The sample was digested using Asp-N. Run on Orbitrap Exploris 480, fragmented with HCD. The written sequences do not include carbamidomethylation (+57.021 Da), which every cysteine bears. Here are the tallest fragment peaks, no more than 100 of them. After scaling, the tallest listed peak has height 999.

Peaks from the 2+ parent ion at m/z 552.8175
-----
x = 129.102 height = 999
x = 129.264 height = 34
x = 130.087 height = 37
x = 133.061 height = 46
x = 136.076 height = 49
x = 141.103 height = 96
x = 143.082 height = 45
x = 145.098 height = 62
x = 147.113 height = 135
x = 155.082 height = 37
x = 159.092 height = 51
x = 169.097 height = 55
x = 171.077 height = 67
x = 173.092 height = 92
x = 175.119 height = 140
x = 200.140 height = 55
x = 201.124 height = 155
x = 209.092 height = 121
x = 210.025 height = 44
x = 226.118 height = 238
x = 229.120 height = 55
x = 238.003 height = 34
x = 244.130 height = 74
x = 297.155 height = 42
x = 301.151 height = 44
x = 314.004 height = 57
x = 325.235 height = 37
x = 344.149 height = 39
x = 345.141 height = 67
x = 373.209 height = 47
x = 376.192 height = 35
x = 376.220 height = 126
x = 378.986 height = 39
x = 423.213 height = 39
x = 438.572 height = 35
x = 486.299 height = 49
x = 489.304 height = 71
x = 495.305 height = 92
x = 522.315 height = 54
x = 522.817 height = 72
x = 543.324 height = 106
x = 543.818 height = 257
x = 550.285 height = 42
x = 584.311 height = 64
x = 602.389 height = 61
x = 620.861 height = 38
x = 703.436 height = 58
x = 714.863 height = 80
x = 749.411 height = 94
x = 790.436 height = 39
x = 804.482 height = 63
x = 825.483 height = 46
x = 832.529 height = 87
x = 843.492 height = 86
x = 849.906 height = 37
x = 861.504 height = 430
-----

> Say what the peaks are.
* 129.102 = y1-H2O
* 130.087 = y1-NH3
* 147.113 = y1
* 200.140 = y2-H2O
* 201.124 = y2-NH3
* 226.118 = b2-H2O
* 244.130 = b2
* 301.151 = b3
* 373.209 = GTTL internal
* 376.220 = y4
* 486.299 = y10-H2O^2
* 489.304 = y5
* 495.305 = y10^2
* 543.818 = prec-H2O^2
* 602.389 = y6
* 703.436 = y7
* 804.482 = y8
* 843.492 = y9-H2O
* 861.504 = y9

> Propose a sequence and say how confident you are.
  DKGTTLIGTAK | 0.99

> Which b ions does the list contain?
b2 and b3.

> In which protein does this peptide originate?
Perilipin-4-like isoform X1 (LOC113502218, A0A7E5WFK9), residues 350 to 360.

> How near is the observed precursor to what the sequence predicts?
The m/z calculates to 552.8166, so the error is +1.6 ppm.

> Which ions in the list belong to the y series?
y1, y4, y5, y6, y7, y8, y9 and y10.